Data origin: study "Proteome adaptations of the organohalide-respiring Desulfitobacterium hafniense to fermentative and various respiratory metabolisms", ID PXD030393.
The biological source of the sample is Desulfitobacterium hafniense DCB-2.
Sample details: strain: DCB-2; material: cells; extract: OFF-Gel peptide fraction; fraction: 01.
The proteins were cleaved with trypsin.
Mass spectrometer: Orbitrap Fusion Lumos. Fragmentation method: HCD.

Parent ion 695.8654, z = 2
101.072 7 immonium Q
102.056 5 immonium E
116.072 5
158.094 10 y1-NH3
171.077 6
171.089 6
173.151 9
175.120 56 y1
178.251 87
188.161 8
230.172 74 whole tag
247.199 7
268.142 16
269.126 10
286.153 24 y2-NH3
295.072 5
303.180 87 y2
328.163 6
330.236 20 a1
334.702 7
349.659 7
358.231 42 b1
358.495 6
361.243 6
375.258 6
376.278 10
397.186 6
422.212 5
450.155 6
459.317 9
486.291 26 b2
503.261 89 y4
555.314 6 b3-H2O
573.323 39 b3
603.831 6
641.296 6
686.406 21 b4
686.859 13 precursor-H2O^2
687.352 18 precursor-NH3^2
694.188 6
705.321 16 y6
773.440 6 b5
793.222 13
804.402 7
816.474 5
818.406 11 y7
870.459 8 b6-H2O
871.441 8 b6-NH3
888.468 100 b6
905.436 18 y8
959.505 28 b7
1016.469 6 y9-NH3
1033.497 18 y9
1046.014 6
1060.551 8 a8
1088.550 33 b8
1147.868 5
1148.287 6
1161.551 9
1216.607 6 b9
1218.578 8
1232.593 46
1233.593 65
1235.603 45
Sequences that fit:
1. [+229.1629]-QQSISDAEQR: near certain, 99%
Modified residues: a TMT 6/10/11-plex tag on the N-terminus
Calculated monoisotopic mass: 1389.7051 Da
Error: +8.0 ppm
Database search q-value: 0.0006
Source protein: Keratin, type II cytoskeletal 1 (KRT1, P04264)
Position in protein: 423-432
Protein's organism: Homo sapiens
Precursor neutral mass: 1389.716 Da